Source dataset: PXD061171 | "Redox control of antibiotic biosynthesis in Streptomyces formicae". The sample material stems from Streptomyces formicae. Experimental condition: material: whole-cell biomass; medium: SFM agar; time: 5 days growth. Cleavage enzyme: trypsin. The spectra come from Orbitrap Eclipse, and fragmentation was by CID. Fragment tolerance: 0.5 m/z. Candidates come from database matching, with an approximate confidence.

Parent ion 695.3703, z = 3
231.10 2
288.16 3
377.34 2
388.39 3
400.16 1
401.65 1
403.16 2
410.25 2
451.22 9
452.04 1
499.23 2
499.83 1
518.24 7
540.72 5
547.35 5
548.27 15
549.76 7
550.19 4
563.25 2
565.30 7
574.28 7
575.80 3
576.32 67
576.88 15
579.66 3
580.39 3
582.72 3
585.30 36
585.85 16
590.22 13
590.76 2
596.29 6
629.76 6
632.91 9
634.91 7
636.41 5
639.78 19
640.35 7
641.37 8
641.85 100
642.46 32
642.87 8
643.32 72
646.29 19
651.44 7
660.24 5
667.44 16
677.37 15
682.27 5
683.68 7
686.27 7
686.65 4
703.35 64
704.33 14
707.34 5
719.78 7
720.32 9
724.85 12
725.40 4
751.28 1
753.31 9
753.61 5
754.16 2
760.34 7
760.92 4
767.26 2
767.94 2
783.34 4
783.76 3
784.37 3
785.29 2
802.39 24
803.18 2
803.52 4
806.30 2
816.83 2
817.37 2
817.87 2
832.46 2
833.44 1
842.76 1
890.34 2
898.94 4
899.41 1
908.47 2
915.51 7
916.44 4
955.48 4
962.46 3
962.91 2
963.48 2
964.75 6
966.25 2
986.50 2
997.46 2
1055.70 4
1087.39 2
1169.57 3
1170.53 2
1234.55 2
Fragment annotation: y2 +LR at 288.16, y3 +D at 403.16, y4 +D at 518.24, y5 +Q at 646.29, y6 +G at 703.35, y7 +V at 802.39, y8 +L at 915.51, y9 +A at 986.50, b3 +[TMTpro]-STP at 590.22, b4 +Y at 753.31, b8 at 1169.57, b8 2+ at 585.30, b9 2+ +L at 641.85, b11 2+ +VG at 720.32, b14 2+ +QDD at 898.94, b15 2+ +L at 955.48, y6-NH3 at 686.27, b8-H2O 2+ at 576.32, b9-H2O 2+ at 632.91, y6 iso1 at 704.33, y8 iso1 at 916.44, b8 iso1 at 1170.53
Sequences that fit:
#1 [TMTpro]-STPYPFTALVGQDDLR (0.99)
PTMs: a TMTpro tag on the N-terminus
Chemical formula: C88[13C]7H147N21[15N]2O29
Theoretical neutral mass: 2083.0911 Da
Error: -1.0 ppm
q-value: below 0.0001
Measured neutral mass: 2083.089 Da